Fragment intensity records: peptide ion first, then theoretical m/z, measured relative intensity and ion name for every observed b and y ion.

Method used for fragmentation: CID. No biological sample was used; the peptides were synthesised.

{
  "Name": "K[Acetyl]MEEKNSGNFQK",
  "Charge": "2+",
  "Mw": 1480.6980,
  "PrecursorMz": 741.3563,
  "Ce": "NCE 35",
  "mass_to_charge": [275.171,302.153,422.240,431.196,461.741,473.719,526.262,530.740,536.283,560.238,590.783,593.304,604.274,656.304,668.304,680.336,688.333,794.379,802.376,889.408,922.474,946.430,1051.517,1060.473,1180.559,1207.541,1311.600,1335.600],
  "ab": [0.10,0.54,0.20,0.58,0.01,0.03,0.05,0.11,0.09,0.51,0.31,0.34,0.26,0.29,0.26,0.59,0.23,1.00,0.28,0.26,0.95,0.18,0.86,0.45,1.00,0.44,0.13,0.41],
  "annotation": ["y2","b2","y3","b3","y8^2","b8^2","y9^2","b9^2","y4","b4","y10^2","y5","b10^2","y11^2","b11^2","y6","b5","y7","b6","b7","y8","b8","y9","b9","y10","b10","y11","b11"]
}

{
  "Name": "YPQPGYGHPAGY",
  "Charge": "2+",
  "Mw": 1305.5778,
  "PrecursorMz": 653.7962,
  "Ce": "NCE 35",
  "mass_to_charge": [239.103,261.123,389.182,407.193,411.182,450.704,459.709,486.235,499.230,523.738,534.749,543.256,544.251,563.259,572.265,601.273,706.320,763.341,764.336,821.358,900.400,918.410,1046.469],
  "ab": [0.04,0.06,0.14,0.40,0.05,0.09,0.04,0.03,0.06,0.09,0.41,0.05,0.04,0.25,0.26,0.22,0.05,0.05,0.03,0.12,0.71,1.00,0.08],
  "annotation": ["y2","b2","b3","y4","y8^2","b8^2","y9^2","b4","b9^2","y10^2","b10^2","b5","y5","b11^2","y11^2","y6","b6","b7","y7","y8","b8","y9","y10"]
}

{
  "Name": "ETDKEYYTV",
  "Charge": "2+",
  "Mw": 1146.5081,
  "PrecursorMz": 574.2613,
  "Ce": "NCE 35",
  "mass_to_charge": [219.134,231.098,346.124,382.197,459.216,465.198,474.219,515.722,545.261,603.262,674.303,766.325,802.398,917.425,929.389,1030.436],
  "ab": [0.66,0.03,0.02,0.40,0.02,0.05,0.05,1.00,0.14,0.05,0.08,0.20,0.05,0.12,0.65,0.28],
  "annotation": ["y2","b2","b3","y3","y7^2","b7^2","b4","b8^2","y4","b5","y5","b6","y6","y7","b7","b8"]
}

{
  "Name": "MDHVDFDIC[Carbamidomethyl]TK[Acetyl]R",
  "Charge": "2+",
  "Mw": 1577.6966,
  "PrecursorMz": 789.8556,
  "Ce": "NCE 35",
  "mass_to_charge": [345.224,373.152,384.134,446.272,483.202,487.208,567.223,598.229,606.303,666.822,702.800,719.387,724.335,745.297,834.414,860.324,973.408,981.482,1096.509,1133.439,1195.578,1404.592],
  "ab": [0.02,0.03,0.26,0.04,0.17,0.01,0.01,0.23,0.28,0.90,0.02,0.35,0.08,0.16,0.27,0.19,0.22,0.40,1.00,0.03,0.30,0.03],
  "annotation": ["y2","b6^2","b3","y3","b4","b8^2","b9^2","b5","y4","y10^2","b11^2","y5","y11^2","b6","y6","b7","b8","y7","y8","b9","y9","b11"]
}

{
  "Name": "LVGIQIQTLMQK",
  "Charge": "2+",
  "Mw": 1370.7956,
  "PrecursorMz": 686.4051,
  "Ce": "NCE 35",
  "mass_to_charge": [213.160,270.181,275.171,383.265,406.212,431.247,495.276,511.324,519.296,551.818,580.329,620.344,624.408,629.863,748.402,752.466,853.514,861.486,966.598,989.545,1097.639,1102.629,1159.650,1225.697,1258.719],
  "ab": [0.10,0.13,0.06,0.11,0.36,0.02,0.07,0.15,0.17,0.07,0.16,0.36,0.23,0.42,0.51,0.16,0.11,0.52,0.26,1.00,0.09,0.07,0.72,0.15,0.01],
  "annotation": ["b2","b3","y2","b4","y3","y7^2","y8^2","b5","y4","y9^2","y10^2","y5","b6","y11^2","y6","b7","b8","y7","b9","y8","b10","y9","y10","b11","y11"]
}

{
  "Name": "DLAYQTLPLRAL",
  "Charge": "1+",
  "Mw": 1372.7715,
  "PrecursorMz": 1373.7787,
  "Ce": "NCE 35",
  "mass_to_charge": [569.377,682.461,692.325,783.509,805.409,911.567,1074.631,1145.668,1171.647,1242.684,1258.752],
  "ab": [0.03,0.03,0.01,0.02,0.01,0.02,0.02,0.08,0.11,0.06,1.00],
  "annotation": ["y5","y6","b6","y7","b7","y8","y9","y10","b10","b11","y11"]
}

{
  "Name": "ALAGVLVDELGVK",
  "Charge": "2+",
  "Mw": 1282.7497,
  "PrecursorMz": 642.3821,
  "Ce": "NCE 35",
  "mass_to_charge": [246.181,256.166,303.203,313.187,412.255,416.287,514.803,525.340,545.329,550.322,606.864,624.408,660.356,739.435,759.425,868.477,872.509,971.577,981.562,1028.599,1038.583,1099.636,1137.651],
  "ab": [0.02,0.03,0.09,0.06,0.34,0.05,0.02,0.27,0.08,0.25,0.05,0.35,0.35,0.06,0.60,0.05,1.00,0.08,0.12,0.18,0.05,0.15,0.13],
  "annotation": ["y2","b3","y3","b4","b5","y4","y10^2","b6","y5","y11^2","y12^2","b7","y6","b8","y7","b9","y8","y9","b10","y10","b11","y11","b12"]
}

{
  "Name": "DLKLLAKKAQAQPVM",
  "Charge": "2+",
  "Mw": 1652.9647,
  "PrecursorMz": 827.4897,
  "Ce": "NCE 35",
  "mass_to_charge": [249.127,346.180,357.213,455.808,470.297,474.238,545.275,555.356,583.381,590.874,649.387,654.419,673.334,703.430,713.434,744.371,752.964,769.976,782.513,872.466,910.608,981.646,1000.561,1071.598,1109.704,1180.741,1184.682,1297.766,1308.800],
  "ab": [0.02,0.30,0.03,0.06,0.20,0.04,0.02,0.03,0.19,0.05,0.04,0.55,0.04,0.13,0.13,0.20,1.00,0.21,0.14,0.22,0.12,0.13,0.21,0.29,0.21,0.20,0.20,0.09,0.83],
  "annotation": ["y2","y3","b3","b8^2","b4","y4","y5","b10^2","b5","b11^2","y12^2","b6","y6","b13^2","y13^2","y7","b14^2","y14^2","b7","y8","b8","b9","y9","y10","b10","b11","y11","y12","b12"]
}

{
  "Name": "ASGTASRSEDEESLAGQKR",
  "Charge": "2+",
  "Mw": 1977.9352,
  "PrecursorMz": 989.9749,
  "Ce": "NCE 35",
  "mass_to_charge": [488.294,559.331,631.316,672.415,746.332,752.871,759.447,796.387,847.390,882.430,888.490,910.940,954.456,962.417,1017.532,1091.460,1132.559,1220.503,1261.602,1307.535,1348.634,1420.619,1491.656,1548.677,1676.736,1804.831],
  "ab": [0.03,0.03,0.04,0.03,0.02,0.02,0.21,0.03,0.27,0.01,0.21,0.08,0.09,1.00,0.90,0.15,0.19,0.14,0.03,0.02,0.12,0.04,0.06,0.03,0.05,0.24],
  "annotation": ["y4","y5","b7","y6","b15^2","y13^2","y7","y14^2","b9","y16^2","y8","y17^2","y18^2","b10","y9","b11","y10","b12","y11","b13","y12","b14","b15","b16","b17","b18"]
}

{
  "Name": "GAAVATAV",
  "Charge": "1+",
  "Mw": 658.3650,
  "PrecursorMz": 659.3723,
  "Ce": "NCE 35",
  "mass_to_charge": [299.171,361.208,370.208,460.277,471.256,531.314,542.293],
  "ab": [0.01,0.02,0.08,0.03,0.16,0.02,1.00],
  "annotation": ["b4","y4","b5","y5","b6","y6","b7"]
}

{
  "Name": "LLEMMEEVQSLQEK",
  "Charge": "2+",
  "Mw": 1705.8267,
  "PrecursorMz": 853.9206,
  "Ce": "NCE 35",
  "mass_to_charge": [276.155,356.218,404.214,487.258,517.298,604.330,618.299,676.315,732.389,740.837,747.342,797.379,831.457,876.384,960.500,975.453,1089.542,1103.511,1190.543,1220.583,1303.627,1351.623,1431.686,1480.666,1560.728],
  "ab": [0.07,0.07,0.28,0.09,0.18,1.00,0.13,0.03,0.70,0.14,0.18,0.04,0.34,0.14,0.33,0.53,0.43,0.53,0.16,0.24,0.20,0.19,0.11,0.07,0.10],
  "annotation": ["y2","b3","y3","b4","y4","y5","b5","y11^2","y6","y12^2","b6","y13^2","y7","b7","y8","b8","y9","b9","b10","y10","b11","y11","b12","y12","b13"]
}

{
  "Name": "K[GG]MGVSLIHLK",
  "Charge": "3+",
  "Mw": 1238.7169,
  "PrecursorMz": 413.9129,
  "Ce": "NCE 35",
  "mass_to_charge": [147.113,199.132,216.107,255.674,260.197,265.641,309.157,312.216,355.732,365.699,374.186,397.256,405.266,422.241,431.207,433.777,490.771,499.297,510.340,530.276,547.313,617.308,623.424,710.456,730.392,843.476,866.546,997.586],
  "ab": [0.08,0.06,0.01,0.16,0.18,0.03,0.06,0.36,0.99,0.07,0.13,0.56,0.18,0.01,0.25,0.44,0.36,0.21,1.00,0.38,0.17,0.33,0.25,0.37,0.22,0.03,0.04,0.02],
  "annotation": ["y1","y3^2","b3^2","y4^2","y2","b4^2","b5^2","y5^2","y6^2","b6^2","b2","y3","y7^2","b7^2","b3","y8^2","b8^2","y9^2","y4","b4","b9^2","b5","y5","y6","b6","b7","y8","y9"]
}